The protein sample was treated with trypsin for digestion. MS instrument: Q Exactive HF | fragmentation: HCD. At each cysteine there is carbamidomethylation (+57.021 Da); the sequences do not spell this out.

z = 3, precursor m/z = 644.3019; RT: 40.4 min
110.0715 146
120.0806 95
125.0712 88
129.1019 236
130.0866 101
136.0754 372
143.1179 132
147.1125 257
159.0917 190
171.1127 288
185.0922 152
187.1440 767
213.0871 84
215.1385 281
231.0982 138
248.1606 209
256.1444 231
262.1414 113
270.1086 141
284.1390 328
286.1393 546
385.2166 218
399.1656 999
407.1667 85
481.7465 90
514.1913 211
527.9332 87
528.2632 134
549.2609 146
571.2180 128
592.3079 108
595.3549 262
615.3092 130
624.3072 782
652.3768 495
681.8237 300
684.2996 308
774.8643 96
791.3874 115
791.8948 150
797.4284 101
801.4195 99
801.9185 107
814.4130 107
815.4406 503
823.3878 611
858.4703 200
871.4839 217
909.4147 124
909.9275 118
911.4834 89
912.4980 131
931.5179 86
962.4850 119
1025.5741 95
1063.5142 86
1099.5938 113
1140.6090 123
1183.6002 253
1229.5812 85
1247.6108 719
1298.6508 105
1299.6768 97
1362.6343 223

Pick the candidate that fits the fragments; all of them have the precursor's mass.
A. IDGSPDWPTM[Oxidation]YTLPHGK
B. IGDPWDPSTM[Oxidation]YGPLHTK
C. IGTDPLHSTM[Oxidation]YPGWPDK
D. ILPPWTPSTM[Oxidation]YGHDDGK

It's B: IGDPWDPSTM[Oxidation]YGPLHTK. Count the b and y ions that match: 9 for A, 19 for B, 4 for C and 2 for D.

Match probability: 0.90
Fragment assignments:
110.0715  immonium H
129.1019  y1-H2O+
130.0866  y1-NH3+
136.0754  immonium Y
143.1179  a2+
147.1125  y1+
159.0917  immonium W
171.1127  b2+
185.0922  internal-PS
213.0871  internal-DP
248.1606  y2+
256.1444  internal-PW-CO
270.1086  internal-GDP
284.1390  internal-PW
286.1393  b3+
385.2166  y3+
399.1656  internal-DPW
481.7465  y8++
514.1913  internal-DPWD
549.2609  y14+++
592.3079  y11-CH4SO++
595.3549  y5+
615.3092  y11-H2O++
624.3072  y11++
652.3768  y6+
681.8237  y12++
684.2996  b6+
774.8643  y13++
791.3874  y14-CH4SO++
791.8948  y14-CH4SO++ M+1
797.4284  y7-H2O+
815.4406  y7+
823.3878  y14++
909.4147  y16++
962.4850  y8+
1063.5142  y9+
1247.6108  y11+
1362.6343  y12+